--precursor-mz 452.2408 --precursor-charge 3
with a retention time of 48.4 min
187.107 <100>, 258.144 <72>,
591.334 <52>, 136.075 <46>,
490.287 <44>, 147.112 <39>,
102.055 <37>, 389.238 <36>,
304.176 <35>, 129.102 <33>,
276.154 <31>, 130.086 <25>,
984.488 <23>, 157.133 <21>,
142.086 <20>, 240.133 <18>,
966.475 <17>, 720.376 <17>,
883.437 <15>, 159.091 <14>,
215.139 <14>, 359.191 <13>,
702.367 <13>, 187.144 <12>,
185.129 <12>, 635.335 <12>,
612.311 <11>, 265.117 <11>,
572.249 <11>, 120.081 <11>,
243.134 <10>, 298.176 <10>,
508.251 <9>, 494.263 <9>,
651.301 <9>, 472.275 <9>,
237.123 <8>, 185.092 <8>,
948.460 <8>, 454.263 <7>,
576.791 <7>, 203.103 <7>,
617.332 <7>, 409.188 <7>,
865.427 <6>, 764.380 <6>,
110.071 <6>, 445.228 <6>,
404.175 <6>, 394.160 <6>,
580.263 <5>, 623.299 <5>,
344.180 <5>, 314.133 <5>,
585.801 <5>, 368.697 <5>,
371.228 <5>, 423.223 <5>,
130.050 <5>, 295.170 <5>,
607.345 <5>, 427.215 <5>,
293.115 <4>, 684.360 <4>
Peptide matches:
* LAK[Carboxymethyl]TYETTLEK (75%)
Precursor neutral mass: 1353.701 Da
Marked peaks: y_2-H2O at 258.14 | y_5 at 591.33 | immonium Y at 136.08 | y_4 at 490.29 | y_1 at 147.11 | immonium E at 102.06 | y_3 at 389.24 | y_1-H2O at 129.10 | y_2 at 276.15 | y_1-NH3 at 130.09 | y_8 at 984.49 | a_2 at 157.13 | b_8 at 966.48 | y_6 at 720.38 | y_7 at 883.44 | internal TL at 215.14 | internal AK[Carboxymethyl]T at 359.19 | y_6-H2O at 702.37 | internal TL-CO at 187.14 | b_2 at 185.13 | b_5 at 635.34 | y_10-H2O^2 at 612.31 | internal TY at 265.12 | internal LE at 243.13 | b_4 at 472.28 | internal TY-CO at 237.12 | internal TT-H2O at 185.09 | b_8-H2O at 948.46 | b_4-H2O at 454.26 | y_9-H2O^2 at 576.79 | internal TT at 203.10 | b_5-H2O at 617.33 | b_7 at 865.43 | b_6 at 764.38 | internal ETTL at 445.23 | internal TYE at 394.16 | internal K[Carboxymethyl]TYE at 580.26 | internal TLE at 344.18 | y_9^2 at 585.80 | b_3 at 371.23 | a_5 at 607.35 | internal YE at 293.12

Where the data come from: Sampled organism(s): Homo sapiens. Recorded for this sample: material: wound fluid; clinical group: fingertip amputation wound; treatment: silicone finger cap. The digesting enzyme was trypsin. The instrument was Q Exactive HF.